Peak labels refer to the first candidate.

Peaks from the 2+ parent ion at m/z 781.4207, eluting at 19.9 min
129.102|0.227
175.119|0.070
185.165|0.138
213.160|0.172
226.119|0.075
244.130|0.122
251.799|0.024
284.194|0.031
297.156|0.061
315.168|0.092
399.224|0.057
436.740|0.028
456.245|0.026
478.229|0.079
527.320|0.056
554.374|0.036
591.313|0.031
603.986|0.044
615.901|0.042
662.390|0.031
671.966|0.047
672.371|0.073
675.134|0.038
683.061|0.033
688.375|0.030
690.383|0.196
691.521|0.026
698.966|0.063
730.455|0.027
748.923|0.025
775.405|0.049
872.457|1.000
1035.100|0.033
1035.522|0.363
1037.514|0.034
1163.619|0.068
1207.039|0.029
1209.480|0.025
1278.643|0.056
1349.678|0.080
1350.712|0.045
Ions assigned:
y1 +R	175.119
y6	688.375
y7 +S	775.405
y8 +P	872.457
y9 +Y	1035.522
y10 +K	1163.619
y11 +D	1278.643
y12 +A	1349.678
b2 +VL	213.160
b3 +A	284.194
b4 +D	399.224
b5 +K	527.320
b6 +Y	690.383
b6-H2O	672.371
a2	185.165
a6	662.390
internal-DK	244.130
internal-ADK	315.168
internal-ADKY	478.229
Suggested sequence: VLADKYPSATNVQR
How sure: 0.99
Elemental formula: C68H112N20O22
Neutral mass: 1560.827 Da
Order not fixed by the main ion series: V1-L2, A9-Q13

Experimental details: Digestion of the proteins employed trypsin. Tandem mass spectra were obtained on Orbitrap Exploris 480.